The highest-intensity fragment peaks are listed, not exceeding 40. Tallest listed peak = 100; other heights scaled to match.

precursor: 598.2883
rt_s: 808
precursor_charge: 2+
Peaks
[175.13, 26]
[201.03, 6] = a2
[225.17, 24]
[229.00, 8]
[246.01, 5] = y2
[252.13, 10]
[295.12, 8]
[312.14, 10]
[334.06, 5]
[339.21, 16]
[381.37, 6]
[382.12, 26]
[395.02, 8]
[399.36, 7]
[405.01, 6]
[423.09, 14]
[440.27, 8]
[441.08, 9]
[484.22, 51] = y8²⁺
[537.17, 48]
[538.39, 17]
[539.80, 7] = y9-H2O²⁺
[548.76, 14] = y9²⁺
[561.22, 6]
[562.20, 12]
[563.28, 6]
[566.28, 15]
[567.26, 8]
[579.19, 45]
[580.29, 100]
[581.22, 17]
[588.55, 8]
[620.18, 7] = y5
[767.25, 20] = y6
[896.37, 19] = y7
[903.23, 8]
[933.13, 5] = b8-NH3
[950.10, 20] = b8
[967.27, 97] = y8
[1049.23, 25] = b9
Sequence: VEAEM[Oxidation]M[Oxidation]NIVK (confidence 0.99)
Modified residues: oxidation on M5 and oxidation on M6
Elemental formula: C49H86N12O18S2
Monoisotopic mass: 1194.5624 Da
Bonds covered: 7 of 9
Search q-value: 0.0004

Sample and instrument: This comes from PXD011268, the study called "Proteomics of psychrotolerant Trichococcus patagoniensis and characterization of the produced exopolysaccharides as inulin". In terms of species, the sample is from Trichococcus patagoniensis. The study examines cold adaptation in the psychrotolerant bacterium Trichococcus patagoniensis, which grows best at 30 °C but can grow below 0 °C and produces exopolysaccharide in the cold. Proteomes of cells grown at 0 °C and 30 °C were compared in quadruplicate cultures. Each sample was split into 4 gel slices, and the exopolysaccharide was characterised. Recorded for this sample: strain: DSM 18806T; material: cells; treatment: growth at 30 °C; extract: French press lysate, in-gel tryptic digest; fraction: gel slice b. Digest: trypsin. Setup: LTQ Orbitrap, CID. Fragment tolerance: 0.5 m/z.